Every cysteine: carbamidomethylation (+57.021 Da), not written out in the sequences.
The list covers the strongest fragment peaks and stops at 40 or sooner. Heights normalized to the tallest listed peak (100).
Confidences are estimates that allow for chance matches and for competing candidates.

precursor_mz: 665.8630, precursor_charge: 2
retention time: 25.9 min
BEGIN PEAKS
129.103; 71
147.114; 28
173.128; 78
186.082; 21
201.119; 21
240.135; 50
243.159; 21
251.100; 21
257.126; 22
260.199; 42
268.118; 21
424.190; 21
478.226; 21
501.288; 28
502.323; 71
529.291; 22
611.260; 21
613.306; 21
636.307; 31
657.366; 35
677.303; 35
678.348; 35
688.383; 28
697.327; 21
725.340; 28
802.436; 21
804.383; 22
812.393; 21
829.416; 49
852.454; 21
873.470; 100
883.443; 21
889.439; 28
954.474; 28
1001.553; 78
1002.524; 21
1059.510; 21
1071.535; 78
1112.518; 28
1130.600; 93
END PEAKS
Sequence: SLEKANADLELK
Probability correct: 99%
Modifications: none | Molecular formula: C57H99N15O21 | Error: -1.9 ppm | Matched intensity: 58% | Bonds covered: 8 of 11 | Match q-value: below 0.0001 | Measured neutral mass: 1329.711 Da
Fragment assignments: 129.103 [y1-H2O], 147.114 [y1], 173.128 [a2], 257.126 [int. ANA], 260.199 [y2], 501.288 [y9 2+], 502.323 [y4], 529.291 [b5], 688.383 [y6], 802.436 [y7], 812.393 [b8-NH3], 829.416 [b8], 873.470 [y8], 1001.553 [y9], 1071.535 [b10], 1130.600 [y10]

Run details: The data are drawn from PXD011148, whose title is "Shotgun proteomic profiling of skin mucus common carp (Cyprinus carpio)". Taxonomy: Cyprinus carpio. Sample conditions: material: skin mucus; treatment: Ichthyophthirius multifiliis exposure by cohabitation; time: 1 day post-exposure; group: exposed 1 day. The proteins underwent trypsin digestion. The mass spectrometer was TripleTOF 5600.